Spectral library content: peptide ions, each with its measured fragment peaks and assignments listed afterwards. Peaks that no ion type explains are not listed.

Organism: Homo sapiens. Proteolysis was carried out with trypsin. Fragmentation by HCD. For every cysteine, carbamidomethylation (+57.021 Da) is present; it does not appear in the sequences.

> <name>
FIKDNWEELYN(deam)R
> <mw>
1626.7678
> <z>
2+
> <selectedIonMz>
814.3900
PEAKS
• 120.081 : 52.1 [imm(F)]
• 136.075 : 28.3 [imm(Y)]
• 175.119 : 76.3 [y1]
• 233.164 : 61.2 [a2]
• 504.280 : 11.7 [b4]
• 618.319 : 12.0 [b5]
• 675.800 : 22.5 [y10-NH3^2]
• 684.313 : 100.0 [y10^2]
• 695.335 : 21.0 [y5]
• 805.395 : 31.2 [precursor-H2O^2]
• 824.375 : 34.7 [y6]
• 1010.459 : 28.4 [y7]
• 1124.491 : 42.4 [y8]
• 1239.532 : 64.4 [y9]
• 1367.611 : 48.6 [y10]
END
Confidence in the match: near certain